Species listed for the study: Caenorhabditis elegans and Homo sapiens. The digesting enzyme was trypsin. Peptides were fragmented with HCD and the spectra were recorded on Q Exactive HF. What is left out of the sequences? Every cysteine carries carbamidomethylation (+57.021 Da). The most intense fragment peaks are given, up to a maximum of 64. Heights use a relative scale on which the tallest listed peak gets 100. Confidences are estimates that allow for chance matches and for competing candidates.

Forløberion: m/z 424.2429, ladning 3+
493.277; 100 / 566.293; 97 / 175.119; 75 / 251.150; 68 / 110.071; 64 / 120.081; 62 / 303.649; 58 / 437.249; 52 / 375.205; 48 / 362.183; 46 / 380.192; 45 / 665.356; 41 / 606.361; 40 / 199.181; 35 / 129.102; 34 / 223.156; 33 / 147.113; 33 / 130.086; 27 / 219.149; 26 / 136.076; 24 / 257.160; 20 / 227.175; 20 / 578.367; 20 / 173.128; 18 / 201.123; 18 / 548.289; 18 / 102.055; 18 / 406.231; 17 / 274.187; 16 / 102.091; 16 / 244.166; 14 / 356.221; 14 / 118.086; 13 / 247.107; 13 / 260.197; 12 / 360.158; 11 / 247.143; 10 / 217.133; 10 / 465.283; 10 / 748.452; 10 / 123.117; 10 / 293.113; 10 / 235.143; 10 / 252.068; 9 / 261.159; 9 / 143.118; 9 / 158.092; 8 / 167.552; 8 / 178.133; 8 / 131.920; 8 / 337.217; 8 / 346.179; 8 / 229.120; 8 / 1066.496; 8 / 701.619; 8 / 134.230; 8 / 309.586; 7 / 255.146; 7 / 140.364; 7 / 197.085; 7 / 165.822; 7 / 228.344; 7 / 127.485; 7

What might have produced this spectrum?
HLELLVEYVR
How sure: very high

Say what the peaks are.
175.12  y(1)
274.19  y(2)
437.25  y(3)
566.29  y(4)
665.36  y(5)
251.15  b(2)
380.19  b(3)
493.28  b(4)
247.14  b(4)^2+
606.36  b(5)
158.09  y(1)-NH3
257.16  y(2)-NH3
362.18  b(3)-H2O
223.16  a(2)
465.28  a(4)
578.37  a(5)
199.18  internal LL-CO
201.12  internal VE-CO
227.18  internal LL
229.12  internal VE
293.11  internal EY
102.06  imm E
110.07  imm H
136.08  imm Y